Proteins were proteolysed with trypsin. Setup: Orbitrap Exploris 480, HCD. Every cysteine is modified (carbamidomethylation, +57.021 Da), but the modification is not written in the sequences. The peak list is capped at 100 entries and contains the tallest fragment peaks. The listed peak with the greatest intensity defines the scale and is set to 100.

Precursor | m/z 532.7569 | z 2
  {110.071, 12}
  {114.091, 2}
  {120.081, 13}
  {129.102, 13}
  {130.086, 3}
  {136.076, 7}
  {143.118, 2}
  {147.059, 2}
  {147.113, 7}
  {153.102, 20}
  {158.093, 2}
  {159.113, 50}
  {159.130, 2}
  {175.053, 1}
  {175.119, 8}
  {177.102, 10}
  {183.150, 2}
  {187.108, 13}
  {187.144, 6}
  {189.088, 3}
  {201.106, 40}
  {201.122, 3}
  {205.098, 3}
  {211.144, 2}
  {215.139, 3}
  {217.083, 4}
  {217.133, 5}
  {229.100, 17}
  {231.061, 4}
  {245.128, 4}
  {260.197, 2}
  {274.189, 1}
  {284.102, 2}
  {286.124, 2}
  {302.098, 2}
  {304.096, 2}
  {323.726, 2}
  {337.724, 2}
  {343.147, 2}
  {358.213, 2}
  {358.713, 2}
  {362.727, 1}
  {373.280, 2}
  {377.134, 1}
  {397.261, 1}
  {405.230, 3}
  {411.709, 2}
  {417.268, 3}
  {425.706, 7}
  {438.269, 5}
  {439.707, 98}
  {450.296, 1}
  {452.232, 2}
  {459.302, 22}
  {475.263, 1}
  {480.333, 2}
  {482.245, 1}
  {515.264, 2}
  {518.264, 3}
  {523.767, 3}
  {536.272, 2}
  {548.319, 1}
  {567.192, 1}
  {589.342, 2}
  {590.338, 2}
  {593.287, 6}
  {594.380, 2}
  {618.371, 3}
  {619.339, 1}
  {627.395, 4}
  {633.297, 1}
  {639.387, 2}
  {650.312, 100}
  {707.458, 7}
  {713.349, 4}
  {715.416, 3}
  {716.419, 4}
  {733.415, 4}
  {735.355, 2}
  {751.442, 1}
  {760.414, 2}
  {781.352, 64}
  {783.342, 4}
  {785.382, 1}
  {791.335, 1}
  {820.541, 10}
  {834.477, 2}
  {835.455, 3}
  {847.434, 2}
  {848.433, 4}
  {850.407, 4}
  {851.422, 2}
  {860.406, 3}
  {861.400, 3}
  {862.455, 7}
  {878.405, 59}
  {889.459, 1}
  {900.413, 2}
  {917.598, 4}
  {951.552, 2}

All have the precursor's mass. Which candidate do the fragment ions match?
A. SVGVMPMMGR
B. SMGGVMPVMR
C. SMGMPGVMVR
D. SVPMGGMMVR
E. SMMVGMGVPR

The peptide is SVPMGGMMVR (D). b and y ion matches: 4 for A, 2 for B, 4 for C, 11 for D and 1 for E.

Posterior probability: 0.99
Ion assignments:
158.093  y_1-NH3
159.113  a_2
175.119  y_1
187.108  b_2
201.106  internal-PM-CO
229.100  internal-PM
274.189  y_2
286.124  internal-PMG
377.134  internal-MGGM
405.230  y_3
439.707  y_8 2+
536.272  y_4
593.287  y_5
650.312  y_6
781.352  y_7
791.335  b_8
878.405  y_8